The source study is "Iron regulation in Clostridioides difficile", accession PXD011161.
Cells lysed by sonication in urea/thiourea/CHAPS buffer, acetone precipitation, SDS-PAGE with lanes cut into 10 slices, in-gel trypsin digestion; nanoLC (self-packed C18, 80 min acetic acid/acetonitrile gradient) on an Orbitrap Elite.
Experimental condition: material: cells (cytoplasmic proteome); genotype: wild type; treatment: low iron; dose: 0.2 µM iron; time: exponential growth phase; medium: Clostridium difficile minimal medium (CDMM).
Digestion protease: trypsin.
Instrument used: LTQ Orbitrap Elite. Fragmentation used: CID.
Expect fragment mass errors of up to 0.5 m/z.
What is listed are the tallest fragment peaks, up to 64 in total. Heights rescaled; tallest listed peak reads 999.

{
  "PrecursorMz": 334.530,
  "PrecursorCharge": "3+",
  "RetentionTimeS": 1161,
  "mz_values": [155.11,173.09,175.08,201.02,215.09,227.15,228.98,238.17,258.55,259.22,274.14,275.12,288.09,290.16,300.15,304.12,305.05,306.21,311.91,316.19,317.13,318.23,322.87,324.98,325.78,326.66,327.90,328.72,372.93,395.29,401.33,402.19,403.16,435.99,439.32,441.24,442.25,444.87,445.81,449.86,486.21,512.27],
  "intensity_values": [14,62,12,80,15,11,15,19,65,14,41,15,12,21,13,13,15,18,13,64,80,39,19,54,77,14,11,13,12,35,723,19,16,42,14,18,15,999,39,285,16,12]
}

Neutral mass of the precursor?
A neutral mass of 1000.568 Da follows from (m/z − 1.00728) × 3.

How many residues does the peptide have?
Peptide length = 9 residues.

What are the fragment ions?
444.87 = y8++, 401.33 = y7++, 201.02 = b2+, 258.55 = y4++

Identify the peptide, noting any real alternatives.
LSGVEVNRK - 0.95

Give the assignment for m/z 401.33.
At m/z 401.33: y7++, corresponding to the last 7 residues (GVEVNRK), charge 2+.

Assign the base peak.
The ion y8++ gives the peak at m/z 444.87; it corresponds to the last 8 residues (SGVEVNRK), charge 2+.

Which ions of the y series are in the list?
y4, y7 and y8.

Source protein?
Large ribosomal subunit protein bL20 (rplT, Q189N4), residues 85 to 93.